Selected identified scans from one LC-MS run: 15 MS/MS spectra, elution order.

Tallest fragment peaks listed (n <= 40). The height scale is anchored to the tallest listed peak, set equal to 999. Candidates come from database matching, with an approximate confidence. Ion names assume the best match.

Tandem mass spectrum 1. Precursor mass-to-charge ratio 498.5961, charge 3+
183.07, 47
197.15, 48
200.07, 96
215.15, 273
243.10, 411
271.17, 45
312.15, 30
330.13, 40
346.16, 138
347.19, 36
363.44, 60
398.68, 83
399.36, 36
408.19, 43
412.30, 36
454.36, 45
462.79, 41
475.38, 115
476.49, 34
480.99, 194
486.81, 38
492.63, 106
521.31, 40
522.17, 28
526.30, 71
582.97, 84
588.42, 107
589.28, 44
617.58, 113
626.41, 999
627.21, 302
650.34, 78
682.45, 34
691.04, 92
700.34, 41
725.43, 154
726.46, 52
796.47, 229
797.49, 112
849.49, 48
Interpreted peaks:
- y6, 700.34
- y10^2+, 582.97
- y11^2+ +S, 626.41
- y12^2+ +E, 691.04
- b2 +LE, 243.10
- b3 +S, 330.13
- y11-H2O^2+, 617.58
- b3-H2O, 312.15
- a2, 215.15
- p-H2O^3+, 492.63
Proposed sequence: LESITLHTTGHER
How sure: 99%
Intensity explained: 47% | Bond coverage: 4 of 12

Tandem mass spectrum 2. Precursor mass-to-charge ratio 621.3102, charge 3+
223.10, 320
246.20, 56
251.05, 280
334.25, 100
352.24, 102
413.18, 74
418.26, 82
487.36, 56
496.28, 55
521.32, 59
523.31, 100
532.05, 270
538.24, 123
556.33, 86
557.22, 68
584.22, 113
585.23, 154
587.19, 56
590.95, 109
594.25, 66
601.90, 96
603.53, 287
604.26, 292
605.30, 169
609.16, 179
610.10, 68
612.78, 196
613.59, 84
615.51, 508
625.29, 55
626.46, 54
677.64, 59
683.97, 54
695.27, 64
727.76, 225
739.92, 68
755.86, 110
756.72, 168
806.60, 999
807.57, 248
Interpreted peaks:
- y2 +AR, 246.20
- y6, 625.29
- y14^2+, 683.97
- y15^2+ +S, 727.76
- y16^2+ +G, 755.86
- y17^2+ +T, 806.60
- y17^3+, 538.24
- b2 +SY, 251.05
- b3 +T, 352.24
- b5 +GS, 496.28
- b7 +QA, 695.27
- b3-H2O, 334.25
- a2, 223.10
- y12^2+ or b12^2+, 584.22
- p-H2O^3+, 615.51
Proposed sequence: SYTGSQAGVITTAAHGNAR
How sure: 90%
Intensity explained: 50% | Bond coverage: 7 of 18

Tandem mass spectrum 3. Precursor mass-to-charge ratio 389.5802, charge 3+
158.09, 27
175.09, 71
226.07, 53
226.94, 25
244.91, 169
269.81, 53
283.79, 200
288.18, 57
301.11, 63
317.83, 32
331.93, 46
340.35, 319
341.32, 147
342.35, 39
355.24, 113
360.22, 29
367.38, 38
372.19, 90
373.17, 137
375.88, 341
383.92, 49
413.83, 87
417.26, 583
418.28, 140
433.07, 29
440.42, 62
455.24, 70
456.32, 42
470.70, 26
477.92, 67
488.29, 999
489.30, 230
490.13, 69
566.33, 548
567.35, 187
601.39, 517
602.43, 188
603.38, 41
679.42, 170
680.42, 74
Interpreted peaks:
- y1 +R, 175.09
- y2 +L, 288.18
- y3 +E, 417.26
- y4 +A, 488.29
- y4^2+, 244.91
- y5 +L, 601.39
- y5^2+, 301.11
- y7^2+ +PQ, 413.83
- b5, 566.33
- b5^2+, 283.79
- b6 +L, 679.42
- b6^2+, 340.35
- b7^2+ +A, 375.88
- b8^2+ +E, 440.42
- y1-NH3, 158.09
- y3 13C, 418.28
- y4 13C, 489.30
- b5 13C, 567.35
- y5 13C, 602.43
- b6 13C, 680.42
Proposed sequence: KVLPQLAELR
How sure: 99%
Intensity explained: 81% | Bond coverage: 6 of 9 | Source protein: CT398-like coiled coil hairpin domain-containing protein (H641_07507, U1GFU8)

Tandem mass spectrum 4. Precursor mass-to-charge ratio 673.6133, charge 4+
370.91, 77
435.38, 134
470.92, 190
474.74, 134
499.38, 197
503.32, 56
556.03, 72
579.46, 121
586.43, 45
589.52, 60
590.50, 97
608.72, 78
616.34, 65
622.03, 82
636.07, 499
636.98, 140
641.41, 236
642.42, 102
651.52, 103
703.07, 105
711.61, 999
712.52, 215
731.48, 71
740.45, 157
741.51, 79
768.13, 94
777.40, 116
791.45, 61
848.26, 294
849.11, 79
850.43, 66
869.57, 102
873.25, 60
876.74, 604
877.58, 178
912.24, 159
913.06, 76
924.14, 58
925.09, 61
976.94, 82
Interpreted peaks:
- y11^2+, 556.03
- y14^2+ +PTL, 711.61
- y14^3+, 474.74
- y15^2+ +L, 768.13
- y17^2+ +GC(+57.02), 876.74
- y18^2+ +A, 912.24
- y19^2+ +E, 976.94
- y19^3+, 651.52
- b7, 641.41
- b8 +V, 740.45
- b8^2+, 370.91
- b9 +E, 869.57
- b9^2+, 435.38
- b10^2+ +A, 470.92
- b12^2+ +GC(+57.02), 579.46
- b13^2+ +L, 636.07
- b16^2+ +PTL, 791.45
- b19^2+ +LPG, 925.09
- b11^2+ or y10^2+, 499.38
- y16^2+ or b17^2+, 848.26
- b7 13C, 642.42
- b8 13C, 741.51
Proposed sequence: RAGEVGAVEAGC(+57.02)LPTLLPGGRPVTDAK
How sure: 90%
Intensity explained: 73% | Bond coverage: 8 of 26 | Source protein: NADH dehydrogenase subunit G (H641_05913, U1GDW7)

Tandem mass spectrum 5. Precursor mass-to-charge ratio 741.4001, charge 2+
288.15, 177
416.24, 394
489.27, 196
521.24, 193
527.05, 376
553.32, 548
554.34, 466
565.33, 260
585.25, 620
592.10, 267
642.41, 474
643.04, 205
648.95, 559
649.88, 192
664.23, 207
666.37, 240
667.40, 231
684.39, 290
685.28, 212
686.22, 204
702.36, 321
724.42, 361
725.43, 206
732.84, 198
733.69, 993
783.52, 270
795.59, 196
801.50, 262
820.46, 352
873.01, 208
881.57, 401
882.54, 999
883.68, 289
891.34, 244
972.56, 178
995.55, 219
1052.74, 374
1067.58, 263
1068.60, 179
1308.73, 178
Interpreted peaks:
- y2 +LR, 288.15
- y3 +Q, 416.24
- y4 +H, 553.32
- y5 +L, 666.37
- y7 +SQ, 881.57
- y10^2+ +MGL, 592.10
Proposed sequence: ADLMGLSQLHQLR
How sure: 98%
Intensity explained: 16% | Bond coverage: 6 of 12

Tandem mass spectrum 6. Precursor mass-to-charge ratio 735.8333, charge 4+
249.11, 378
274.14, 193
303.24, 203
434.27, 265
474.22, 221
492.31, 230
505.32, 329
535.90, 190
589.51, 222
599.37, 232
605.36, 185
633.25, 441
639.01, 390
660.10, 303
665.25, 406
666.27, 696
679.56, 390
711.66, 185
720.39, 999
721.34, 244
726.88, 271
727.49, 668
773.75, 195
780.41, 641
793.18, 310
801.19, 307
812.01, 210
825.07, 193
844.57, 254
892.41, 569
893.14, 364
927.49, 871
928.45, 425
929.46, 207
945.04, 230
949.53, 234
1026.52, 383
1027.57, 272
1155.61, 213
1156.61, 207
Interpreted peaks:
- y3 +GAR, 303.24
- y4 +M, 434.27
- y5 +A, 505.32
- y6 +C(+57.02), 665.25
- y7 +D, 780.41
- y8 +F, 927.49
- y9 +V, 1026.52
- y10 +E, 1155.61
- y11^2+ +Y, 660.10
- y13^2+ +EH, 793.18
- y15^2+ +AE, 893.14
- y18^3+ +PHL, 711.66
- y20^3+ +DA, 773.75
- b15^2+, 812.01
- b17^3+ +YE, 639.01
- b2-H2O, 249.11
- b5-H2O, 492.31
- b6-H2O, 605.36
- b7-H2O, 720.39
- b7-H2O 13C, 721.34
- y8 13C, 928.45
- y9 13C, 1027.57
Proposed sequence: EHGSVIDAPHLAEEHYEVFDC(+57.02)AMGAR
How sure: 99%
Intensity explained: 58% | Bond coverage: 13 of 25 | Source protein: Vitamin B12-dependent ribonucleotide reductase (H641_01046, U1FF72)

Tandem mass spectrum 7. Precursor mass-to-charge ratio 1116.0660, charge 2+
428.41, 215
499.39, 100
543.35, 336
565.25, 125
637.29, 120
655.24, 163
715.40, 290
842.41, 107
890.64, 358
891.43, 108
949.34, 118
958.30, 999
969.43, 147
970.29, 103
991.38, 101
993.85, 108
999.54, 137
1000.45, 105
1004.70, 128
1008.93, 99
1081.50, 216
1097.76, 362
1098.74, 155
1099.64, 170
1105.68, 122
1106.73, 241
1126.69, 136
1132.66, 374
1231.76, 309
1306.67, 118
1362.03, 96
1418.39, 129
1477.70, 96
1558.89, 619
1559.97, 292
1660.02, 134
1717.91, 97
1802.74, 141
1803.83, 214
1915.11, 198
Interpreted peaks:
- y8, 890.64
- y9 +N, 1004.70
- y11 +GA, 1132.66
- y12 +V, 1231.76
- y15 +PTE, 1558.89
- y16 +T, 1660.02
- y19 +PTG, 1915.11
- y19^2+, 958.30
- y20^2+ +A, 993.85
- b12, 1099.64
- y19-H2O^2+, 949.34
- y15 13C, 1559.97
Proposed sequence: GSTAPTGTPTEVGANPVEGITFK
How sure: 90%
Intensity explained: 47% | Bond coverage: 8 of 22

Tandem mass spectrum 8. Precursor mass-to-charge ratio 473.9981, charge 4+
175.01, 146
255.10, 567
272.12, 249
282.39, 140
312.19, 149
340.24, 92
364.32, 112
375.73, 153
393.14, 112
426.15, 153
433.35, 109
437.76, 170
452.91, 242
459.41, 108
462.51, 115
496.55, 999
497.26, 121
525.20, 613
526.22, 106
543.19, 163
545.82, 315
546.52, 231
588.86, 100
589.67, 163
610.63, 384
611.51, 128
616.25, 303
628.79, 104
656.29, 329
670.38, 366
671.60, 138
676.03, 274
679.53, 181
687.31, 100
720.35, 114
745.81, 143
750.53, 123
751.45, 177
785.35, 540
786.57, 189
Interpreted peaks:
- y1 +R, 175.01
- y2 +H, 312.19
- y8^2+, 452.91
- y10^2+ +VS, 545.82
- y10^3+, 364.32
- y11^2+ +E, 610.63
- y12^2+ +M, 676.03
- b6, 543.19
- b5-H2O, 426.15
- b6-H2O, 525.20
- b7-H2O, 656.29
- b8-H2O, 785.35
- y9^2+ or y4, 496.55
- b6-H2O 13C, 526.22
Proposed sequence: GATDVVMEVSSHALALHR
How sure: 99%
Intensity explained: 50% | Bond coverage: 6 of 17 | Source protein: UDP-N-acetylmuramoyl-L-alanyl-D-glutamate--2,6-diaminopimelate ligase (murE, U1EWU2)

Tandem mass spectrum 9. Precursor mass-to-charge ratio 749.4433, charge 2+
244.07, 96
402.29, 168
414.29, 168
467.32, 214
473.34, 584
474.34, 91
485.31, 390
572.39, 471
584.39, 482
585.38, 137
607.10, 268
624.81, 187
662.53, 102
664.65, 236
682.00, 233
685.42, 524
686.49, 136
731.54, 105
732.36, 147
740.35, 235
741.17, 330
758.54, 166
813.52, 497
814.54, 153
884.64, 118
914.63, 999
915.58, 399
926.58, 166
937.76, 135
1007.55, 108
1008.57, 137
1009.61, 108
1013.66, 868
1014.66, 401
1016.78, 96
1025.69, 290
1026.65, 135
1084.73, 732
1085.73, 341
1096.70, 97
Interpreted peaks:
- y3 +NLR, 402.29
- y4 +A, 473.34
- y5 +V, 572.39
- y7 +QL, 813.52
- y8 +T, 914.63
- y9 +V, 1013.66
- y10 +A, 1084.73
- y11^2+ +K, 607.10
- y12^2+ +D, 664.65
- b4, 414.29
- b5 +A, 485.31
- b6 +V, 584.39
- b9 +TQL, 926.58
- b10 +V, 1025.69
- b11 +A, 1096.70
- b13^2+ +NL, 662.53
- b5-H2O, 467.32
- b10-H2O, 1007.55
- b10-NH3, 1008.57
- b7 or y6, 685.42
- p-H2O^2+, 740.35
- y4 13C, 474.34
- b6 13C, 585.38
- y7 13C, 814.54
- y8 13C, 915.58
- b10-NH3 13C, 1009.61
- y9 13C, 1014.66
- b10 13C, 1026.65
- y10 13C, 1085.73
Proposed sequence: GIDKAVTQLVANLR
How sure: 99%
Intensity explained: 84% | Bond coverage: 10 of 13

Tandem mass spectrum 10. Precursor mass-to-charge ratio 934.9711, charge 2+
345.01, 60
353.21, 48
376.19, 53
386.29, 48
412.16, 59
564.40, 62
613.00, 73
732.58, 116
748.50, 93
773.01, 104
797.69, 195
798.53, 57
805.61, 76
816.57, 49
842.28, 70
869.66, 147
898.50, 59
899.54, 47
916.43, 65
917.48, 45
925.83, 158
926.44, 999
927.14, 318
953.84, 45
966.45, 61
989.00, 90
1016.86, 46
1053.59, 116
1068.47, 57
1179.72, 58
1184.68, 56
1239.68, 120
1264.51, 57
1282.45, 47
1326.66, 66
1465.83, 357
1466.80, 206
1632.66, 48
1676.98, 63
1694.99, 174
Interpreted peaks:
- y6, 748.50
- y7 +G, 805.61
- y9 +FT, 1053.59
- y10 +W, 1239.68
- y12 +PE, 1465.83
- y13^2+ +K, 797.69
- b6, 816.57
- b12, 1466.80
- b14 +LD, 1694.99
- b14-H2O, 1676.98
- a3, 376.19
- p-H2O^2+, 926.44
Proposed sequence: QFKPEWFTGPFTLDR
How sure: 99%
Intensity explained: 54% | Bond coverage: 8 of 14

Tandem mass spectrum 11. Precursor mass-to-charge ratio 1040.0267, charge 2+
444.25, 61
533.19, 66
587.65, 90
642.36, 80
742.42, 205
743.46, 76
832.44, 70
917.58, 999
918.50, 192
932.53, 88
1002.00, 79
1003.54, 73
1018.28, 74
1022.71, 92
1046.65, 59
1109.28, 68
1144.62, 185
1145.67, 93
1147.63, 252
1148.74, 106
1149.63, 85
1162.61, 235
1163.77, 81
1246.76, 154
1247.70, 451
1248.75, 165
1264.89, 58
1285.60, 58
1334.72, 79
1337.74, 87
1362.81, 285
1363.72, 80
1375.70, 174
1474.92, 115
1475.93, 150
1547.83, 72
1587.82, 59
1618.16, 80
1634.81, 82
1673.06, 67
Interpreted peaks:
- y10, 1022.71
- y12 +PQ, 1247.70
- y14 +LD, 1475.93
- y16 +AA, 1618.16
- b9, 832.44
- b12 +PQS, 1144.62
- y9-H2O, 917.58
- b5-H2O, 444.25
- a14, 1334.72
- y13 or b14, 1362.81
- y9-H2O 13C, 918.50
- b12 13C, 1145.67
- y12 13C, 1248.75
Proposed sequence: GM(+15.99)SAVAALDPQSFADTGALLK
How sure: 90%
Other possibilities: YTGGILVEVTEPPAGGMPYK (5%)
Intensity explained: 52% | Bond coverage: 5 of 20

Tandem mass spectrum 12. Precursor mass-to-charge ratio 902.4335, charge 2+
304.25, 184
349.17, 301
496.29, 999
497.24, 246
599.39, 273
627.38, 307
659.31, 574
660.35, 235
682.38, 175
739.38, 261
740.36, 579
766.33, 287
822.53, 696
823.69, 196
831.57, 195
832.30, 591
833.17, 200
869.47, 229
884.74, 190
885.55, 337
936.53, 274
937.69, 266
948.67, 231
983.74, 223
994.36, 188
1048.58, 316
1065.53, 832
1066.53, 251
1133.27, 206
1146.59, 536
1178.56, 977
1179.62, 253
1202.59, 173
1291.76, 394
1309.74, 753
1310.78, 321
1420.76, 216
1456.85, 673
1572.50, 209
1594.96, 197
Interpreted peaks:
- b6, 627.38
- b7 +L, 740.36
- b8 +E, 869.47
- b9 +N, 983.74
- b10 +Y, 1146.59
- b11 +Y, 1309.74
- b12 +F, 1456.85
- b5-H2O, 496.29
- b11-H2O, 1291.76
- a6, 599.39
- b11 13C, 1310.78
Proposed sequence: DAAQQLLENYYFNSK
How sure: 99%
Intensity explained: 36% | Bond coverage: 7 of 14 | Source protein: DNA-directed RNA polymerase subunit beta (rpoB, U1GE03)

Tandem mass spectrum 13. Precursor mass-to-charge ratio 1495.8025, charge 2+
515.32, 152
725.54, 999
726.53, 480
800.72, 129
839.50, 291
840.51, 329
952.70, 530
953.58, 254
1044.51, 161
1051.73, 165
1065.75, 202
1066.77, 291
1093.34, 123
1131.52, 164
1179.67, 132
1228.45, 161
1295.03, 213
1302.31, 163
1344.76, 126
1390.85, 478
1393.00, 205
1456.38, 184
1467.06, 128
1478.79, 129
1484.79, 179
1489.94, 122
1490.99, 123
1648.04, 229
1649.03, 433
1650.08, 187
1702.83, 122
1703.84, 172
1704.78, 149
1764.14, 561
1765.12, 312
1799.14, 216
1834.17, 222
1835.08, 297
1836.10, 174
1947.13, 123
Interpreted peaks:
- y5, 515.32
- y7 +PL, 725.54
- y8 +N, 839.50
- y9 +L, 952.70
- y10 +I, 1065.75
- y13 +VDI, 1393.00
- y14 +P, 1489.94
- y16 +GT, 1648.04
- y18 +AD, 1834.17
- y19 +L, 1947.13
- b9, 1044.51
- y7 13C, 726.53
- y9 13C, 953.58
- y14 13C, 1490.99
- y18 13C, 1835.08
Proposed sequence: VLPVEDM(+15.99)PFLADGTPVDIILNPLGVPSR
How sure: 90%
Intensity explained: 45% | Bond coverage: 10 of 27 | Source protein: DNA-directed RNA polymerase subunit beta (rpoB, U1GE03)

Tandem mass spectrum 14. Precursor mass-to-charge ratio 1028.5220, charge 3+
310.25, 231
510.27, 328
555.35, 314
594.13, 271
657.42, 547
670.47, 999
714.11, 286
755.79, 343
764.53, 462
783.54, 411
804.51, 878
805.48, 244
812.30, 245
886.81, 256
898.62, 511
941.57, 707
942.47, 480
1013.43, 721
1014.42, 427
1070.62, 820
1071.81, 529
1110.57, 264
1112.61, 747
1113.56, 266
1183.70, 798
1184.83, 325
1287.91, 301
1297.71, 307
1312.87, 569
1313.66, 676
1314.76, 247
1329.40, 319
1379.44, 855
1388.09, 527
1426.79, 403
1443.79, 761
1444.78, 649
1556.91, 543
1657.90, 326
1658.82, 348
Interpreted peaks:
- y2 +YK, 310.25
- y4 +TV, 510.27
- y5 +F, 657.42
- y6 +F, 804.51
- y7 +H, 941.57
- y8 +E, 1070.62
- y9 +I, 1183.70
- y10 +E, 1312.87
- y11 +M, 1443.79
- y12 +L, 1556.91
- y13 +T, 1657.90
- b5, 555.35
- b6 +D, 670.47
- b7 +I, 783.54
- b8 +D, 898.62
- b9 +D, 1013.43
- b10 +V, 1112.61
- b12 +SN, 1313.66
- b13 +L, 1426.79
- b13^2+, 714.11
- b14^2+ +T, 764.53
- b16^2+ +LM, 886.81
- b22^2+, 1287.91
- b24^2+ +TV, 1388.09
- b15-H2O^2+, 812.30
- b23-H2O^2+, 1329.40
- y6 13C, 805.48
- y7 13C, 942.47
- b9 13C, 1014.42
- y8 13C, 1071.81
- b10 13C, 1113.56
- y9 13C, 1184.83
- b12 13C, 1314.76
- y11 13C, 1444.78
- y13 13C, 1658.82
Proposed sequence: RDGLIDIDDVSNLTLMEIEHFFTVYK
How sure: 99%
Intensity explained: 89% | Bond coverage: 18 of 25 | Source protein: Inorganic pyrophosphatase (ppa, U1GJ47)

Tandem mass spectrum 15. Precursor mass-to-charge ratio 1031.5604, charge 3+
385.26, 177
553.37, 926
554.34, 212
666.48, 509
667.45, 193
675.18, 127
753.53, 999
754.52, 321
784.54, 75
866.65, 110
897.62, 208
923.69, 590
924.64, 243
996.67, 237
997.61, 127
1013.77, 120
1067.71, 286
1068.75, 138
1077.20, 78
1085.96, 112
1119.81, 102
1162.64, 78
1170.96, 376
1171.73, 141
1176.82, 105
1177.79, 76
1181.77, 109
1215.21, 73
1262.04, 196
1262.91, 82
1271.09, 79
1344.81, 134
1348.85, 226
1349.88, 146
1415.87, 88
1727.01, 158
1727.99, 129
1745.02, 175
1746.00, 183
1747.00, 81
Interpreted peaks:
- y3 +PIR, 385.26
- y5 +PA, 553.37
- y6 +L, 666.48
- y7 +S, 753.53
- y8 +I, 866.65
- y9 +G, 923.69
- y11 +PV, 1119.81
- y12 +G, 1176.82
- y14 +GD, 1348.85
- y14^2+, 675.18
- y20^2+, 1013.77
- b8, 784.54
- b9 +I, 897.62
- b10 +V, 996.67
- b11 +A, 1067.71
- b12 +N, 1181.77
- b13 +Y, 1344.81
- b14 +A, 1415.87
- b17 +DTI, 1745.02
- b22^2+, 1085.96
- b24^2+ +GI, 1170.96
- b26^2+ +SL, 1271.09
- b17-H2O, 1727.01
- b26-H2O^2+, 1262.04
- y5 13C, 554.34
- y6 13C, 667.45
- y7 13C, 754.52
- y9 13C, 924.64
- b10 13C, 997.61
- b11 13C, 1068.75
- y12 13C, 1177.79
- y14 13C, 1349.88
- b17-H2O 13C, 1727.99
- b17 13C, 1746.00
Proposed sequence: NVAAVISEIVANYADTIGDGPVGISLPAPIR
How sure: 99%
Intensity explained: 94% | Bond coverage: 16 of 30

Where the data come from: The sample was prepared from Cutibacterium granulosum DSM 20700. Digestion of the proteins employed trypsin. The instrument was Orbitrap Fusion Lumos, and the fragmentation method was CID. Fragment m/z values are accurate only to about 0.5.